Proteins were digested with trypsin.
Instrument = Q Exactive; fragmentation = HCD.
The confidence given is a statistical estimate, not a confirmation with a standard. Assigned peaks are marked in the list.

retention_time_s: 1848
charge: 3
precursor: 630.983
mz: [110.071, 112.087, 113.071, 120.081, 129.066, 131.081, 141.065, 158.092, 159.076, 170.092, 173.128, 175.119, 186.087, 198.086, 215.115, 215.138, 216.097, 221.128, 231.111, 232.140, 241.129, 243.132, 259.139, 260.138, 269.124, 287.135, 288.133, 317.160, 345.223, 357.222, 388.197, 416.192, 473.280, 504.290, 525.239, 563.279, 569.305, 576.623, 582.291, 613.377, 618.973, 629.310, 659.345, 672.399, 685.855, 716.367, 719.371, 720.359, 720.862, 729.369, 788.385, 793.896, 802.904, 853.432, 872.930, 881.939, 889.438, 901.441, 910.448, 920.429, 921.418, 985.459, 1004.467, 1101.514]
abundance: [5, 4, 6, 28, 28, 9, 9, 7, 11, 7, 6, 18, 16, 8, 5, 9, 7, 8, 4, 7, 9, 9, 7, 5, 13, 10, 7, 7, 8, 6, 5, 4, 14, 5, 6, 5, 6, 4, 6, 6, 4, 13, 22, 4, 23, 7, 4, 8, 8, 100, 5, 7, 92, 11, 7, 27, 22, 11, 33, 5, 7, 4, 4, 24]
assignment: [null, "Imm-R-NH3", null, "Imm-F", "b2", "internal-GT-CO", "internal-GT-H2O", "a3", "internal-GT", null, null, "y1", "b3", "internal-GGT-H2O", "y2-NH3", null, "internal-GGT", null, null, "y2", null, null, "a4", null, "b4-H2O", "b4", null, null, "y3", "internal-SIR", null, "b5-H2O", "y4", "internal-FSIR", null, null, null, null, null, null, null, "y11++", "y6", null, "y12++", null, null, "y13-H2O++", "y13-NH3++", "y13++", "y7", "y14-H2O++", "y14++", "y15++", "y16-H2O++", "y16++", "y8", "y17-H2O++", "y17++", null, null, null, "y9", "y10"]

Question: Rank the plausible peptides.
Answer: AGGTFSIRPDTEGEQLGR 99%